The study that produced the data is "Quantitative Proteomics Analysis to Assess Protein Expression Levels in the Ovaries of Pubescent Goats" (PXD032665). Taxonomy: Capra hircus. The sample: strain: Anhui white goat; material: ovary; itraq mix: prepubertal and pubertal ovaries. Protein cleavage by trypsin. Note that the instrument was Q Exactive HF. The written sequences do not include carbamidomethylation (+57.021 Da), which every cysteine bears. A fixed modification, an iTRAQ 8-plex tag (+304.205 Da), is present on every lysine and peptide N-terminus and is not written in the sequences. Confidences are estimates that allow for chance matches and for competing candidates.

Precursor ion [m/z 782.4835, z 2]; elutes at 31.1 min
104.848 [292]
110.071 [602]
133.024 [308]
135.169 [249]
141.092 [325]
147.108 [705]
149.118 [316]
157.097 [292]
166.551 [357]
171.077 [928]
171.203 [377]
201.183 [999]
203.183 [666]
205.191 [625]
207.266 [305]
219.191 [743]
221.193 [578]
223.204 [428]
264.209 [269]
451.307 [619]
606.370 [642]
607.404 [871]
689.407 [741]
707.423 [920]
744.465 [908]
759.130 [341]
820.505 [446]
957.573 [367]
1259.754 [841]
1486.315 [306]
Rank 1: STLTIHGVK
Confidence: 98%
Elemental formula: C56[13C]14H122N18[15N]2O19
Calculated monoisotopic mass: 1562.9606 Da
Precursor error: -5.2 ppm
Matched intensity: 34%
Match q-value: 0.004
Annotated peaks: y3 607.404 | y4 744.465 | b3 606.370 | b4 707.423 | b5 820.505 | b6 957.573 | b4-H2O 689.407 | imm H 110.071